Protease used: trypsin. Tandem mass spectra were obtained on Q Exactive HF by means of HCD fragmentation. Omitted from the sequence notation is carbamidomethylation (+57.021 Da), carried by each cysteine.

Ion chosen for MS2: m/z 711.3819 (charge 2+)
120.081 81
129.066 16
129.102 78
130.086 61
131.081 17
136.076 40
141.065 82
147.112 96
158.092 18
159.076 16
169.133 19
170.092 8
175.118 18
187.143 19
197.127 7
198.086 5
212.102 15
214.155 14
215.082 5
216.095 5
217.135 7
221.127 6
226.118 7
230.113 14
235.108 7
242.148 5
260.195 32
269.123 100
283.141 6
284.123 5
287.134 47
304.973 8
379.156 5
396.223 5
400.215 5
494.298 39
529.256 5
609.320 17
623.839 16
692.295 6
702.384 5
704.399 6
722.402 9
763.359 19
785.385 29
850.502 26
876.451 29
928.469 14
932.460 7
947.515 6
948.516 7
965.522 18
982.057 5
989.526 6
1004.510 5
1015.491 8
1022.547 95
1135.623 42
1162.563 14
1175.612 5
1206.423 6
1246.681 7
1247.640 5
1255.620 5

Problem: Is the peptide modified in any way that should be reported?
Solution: No reportable modification.

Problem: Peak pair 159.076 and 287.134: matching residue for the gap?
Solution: The two peaks differ by 128.058; this matches glutamine (Q), residue mass 128.059.

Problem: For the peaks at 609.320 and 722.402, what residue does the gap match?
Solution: The interval measures 113.082 and matches leucine or isoleucine (L/I), residue mass 113.084.

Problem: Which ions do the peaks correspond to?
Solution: y1 +K = 147.112, y2 +I = 260.195, y4 +SF = 494.298, y5 +D = 609.320, y6 +L = 722.402, y7 +K = 850.502, y8 +D = 965.522, y9 +G = 1022.547, y10 +L = 1135.623, b2 +GT = 159.076, b3 +Q = 287.134, b4 +L = 400.215, b9 = 928.469, b10 +S = 1015.491, b11 +F = 1162.563, y1-H2O = 129.102, y1-NH3 = 130.086, y6-H2O = 704.399, y8-H2O = 947.515, y11-NH3++ = 623.839, b2-H2O = 141.065, b3-H2O = 269.123, a2 = 131.081, parent-H2O++ = 702.384, internal TQ-H2O = 212.102, internal QL-CO = 214.155, internal TQ = 230.113, internal SF = 235.108, internal QL = 242.148, imm F = 120.081

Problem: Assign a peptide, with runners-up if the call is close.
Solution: GTQLGDKLDSFIK
Probability correct: 0.99
Other contenders: nothing close

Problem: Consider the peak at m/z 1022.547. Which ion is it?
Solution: At m/z 1022.547: y9, corresponding to the last 9 residues (GDKLDSFIK), charge 1+.

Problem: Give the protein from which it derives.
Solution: Guided entry of tail-anchored proteins factor CAMLG (Camlg, P49070), residues 105 to 117.

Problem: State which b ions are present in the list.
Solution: b2, b3, b4, b9, b10 and b11.

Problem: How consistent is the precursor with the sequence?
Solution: Expected m/z 711.3854; deviation -4.9 ppm.